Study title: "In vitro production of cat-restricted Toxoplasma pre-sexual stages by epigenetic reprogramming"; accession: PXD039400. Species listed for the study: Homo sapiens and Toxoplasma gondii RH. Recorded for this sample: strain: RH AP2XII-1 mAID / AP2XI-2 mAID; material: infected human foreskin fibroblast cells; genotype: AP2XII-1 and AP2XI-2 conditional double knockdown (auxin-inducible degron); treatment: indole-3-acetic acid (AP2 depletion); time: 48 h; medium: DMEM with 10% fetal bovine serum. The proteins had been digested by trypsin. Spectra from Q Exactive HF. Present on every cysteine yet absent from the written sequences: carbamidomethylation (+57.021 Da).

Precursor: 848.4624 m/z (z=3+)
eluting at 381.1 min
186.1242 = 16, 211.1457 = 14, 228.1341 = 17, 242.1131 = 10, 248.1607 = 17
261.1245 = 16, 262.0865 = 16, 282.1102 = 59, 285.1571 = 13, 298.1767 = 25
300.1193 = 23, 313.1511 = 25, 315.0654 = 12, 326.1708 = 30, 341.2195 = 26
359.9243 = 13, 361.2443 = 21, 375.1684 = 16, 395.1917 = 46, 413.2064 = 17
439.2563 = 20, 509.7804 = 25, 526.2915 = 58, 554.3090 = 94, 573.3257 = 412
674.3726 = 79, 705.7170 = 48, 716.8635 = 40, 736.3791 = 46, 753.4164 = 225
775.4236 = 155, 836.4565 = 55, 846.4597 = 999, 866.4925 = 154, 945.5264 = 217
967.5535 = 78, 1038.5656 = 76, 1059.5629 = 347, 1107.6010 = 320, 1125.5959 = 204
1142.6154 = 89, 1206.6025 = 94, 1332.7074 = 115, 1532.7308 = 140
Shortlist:
- DPSIINLLTSAVLM(+15.99)NVATTPDITK, 0.99
Mods: oxidation on M14
Chemical formula: C111H191N27O38S
Theoretical neutral mass: 2542.3564 Da
Backbone bonds with an ion: 15 of 23
Interpreted peaks:
186.1242 = 16 ?, 211.1457 = 14 ?, 228.1341 = 17 internal IN, 242.1131 = 10 ?, 248.1607 = 17 y2
261.1245 = 16 internal LM(+15.99), 262.0865 = 16 internal M(+15.99)N, 282.1102 = 59 b3-H2O, 285.1571 = 13 internal NVA, 298.1767 = 25 internal PSI
300.1193 = 23 b3, 313.1511 = 25 ?, 315.0654 = 12 ?, 326.1708 = 30 internal PDI, 341.2195 = 26 internal IIN
359.9243 = 13 ?, 361.2443 = 21 y3, 375.1684 = 16 internal LM(+15.99)N, 395.1917 = 46 b4-H2O, 413.2064 = 17 b4
439.2563 = 20 ?, 509.7804 = 25 ?, 526.2915 = 58 b5, 554.3090 = 94 ?, 573.3257 = 412 y5
674.3726 = 79 y6, 705.7170 = 48 ?, 716.8635 = 40 ?, 736.3791 = 46 b7-NH3, 753.4164 = 225 b7
775.4236 = 155 y7, 836.4565 = 55 ?, 846.4597 = 999 y8, 866.4925 = 154 b8, 945.5264 = 217 y9
967.5535 = 78 b9, 1038.5656 = 76 ?, 1059.5629 = 347 y10, 1107.6010 = 320 b11-H2O, 1125.5959 = 204 ?
1142.6154 = 89 ?, 1206.6025 = 94 y11, 1332.7074 = 115 ?, 1532.7308 = 140 ?